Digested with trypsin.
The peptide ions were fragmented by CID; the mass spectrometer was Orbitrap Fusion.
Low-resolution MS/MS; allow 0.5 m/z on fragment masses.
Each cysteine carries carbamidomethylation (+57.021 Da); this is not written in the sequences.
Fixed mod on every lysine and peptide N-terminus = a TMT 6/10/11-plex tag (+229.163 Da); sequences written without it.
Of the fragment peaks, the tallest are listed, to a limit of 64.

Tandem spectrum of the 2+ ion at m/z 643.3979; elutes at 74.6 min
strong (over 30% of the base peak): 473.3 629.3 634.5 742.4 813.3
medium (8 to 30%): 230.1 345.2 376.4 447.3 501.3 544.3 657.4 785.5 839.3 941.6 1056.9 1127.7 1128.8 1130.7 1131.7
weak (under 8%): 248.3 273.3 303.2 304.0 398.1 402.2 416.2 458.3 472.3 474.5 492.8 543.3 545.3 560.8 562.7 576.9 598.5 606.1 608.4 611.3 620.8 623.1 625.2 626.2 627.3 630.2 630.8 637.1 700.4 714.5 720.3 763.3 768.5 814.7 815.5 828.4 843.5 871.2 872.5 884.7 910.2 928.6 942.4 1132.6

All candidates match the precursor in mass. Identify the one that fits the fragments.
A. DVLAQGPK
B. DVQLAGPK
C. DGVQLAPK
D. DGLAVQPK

Choice C, DGVQLAPK.

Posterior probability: 99%
Ions assigned: y2 or a3 at 473.3; b6 at 813.3; precursor-H2O^2 at 634.5; b5 at 742.4; b4 at 629.3; y3 at 544.3; b3 at 501.3; y5 at 785.5; y7 at 941.6; b1 at 345.2; y1 at 376.4; y4 at 657.4; y5-NH3 at 768.5; b2 at 402.2; a5 at 714.5; b4-H2O at 611.3; y3 13C at 545.3; y6 at 884.7; b4 13C at 630.2